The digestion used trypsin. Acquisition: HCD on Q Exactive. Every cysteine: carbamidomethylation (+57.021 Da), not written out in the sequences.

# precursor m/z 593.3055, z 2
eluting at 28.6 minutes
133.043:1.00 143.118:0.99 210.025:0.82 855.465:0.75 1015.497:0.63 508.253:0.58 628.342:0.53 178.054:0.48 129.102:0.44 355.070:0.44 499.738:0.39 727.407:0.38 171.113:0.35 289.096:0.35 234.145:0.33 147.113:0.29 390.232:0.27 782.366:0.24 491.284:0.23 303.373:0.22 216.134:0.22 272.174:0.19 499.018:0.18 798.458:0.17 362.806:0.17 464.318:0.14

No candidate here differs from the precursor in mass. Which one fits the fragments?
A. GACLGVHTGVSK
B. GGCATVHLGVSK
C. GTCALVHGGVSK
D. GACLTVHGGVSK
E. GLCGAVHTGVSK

Chosen: E (GLCGAVHTGVSK).

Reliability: high
Fragment matches:
* 133.043 = imm C(cam)
* 143.118 = a2+
* 855.465 = y9+
* 1015.497 = y10+
* 508.253 = y10++
* 628.342 = y6+
* 129.102 = y1-H2O+
* 499.738 = y10-NH3++
* 727.407 = y7+
* 171.113 = b2+
* 289.096 = internal CGA
* 234.145 = y2+
* 147.113 = y1+
* 390.232 = y4+
* 491.284 = y5+
* 216.134 = y2-H2O+
* 798.458 = y8+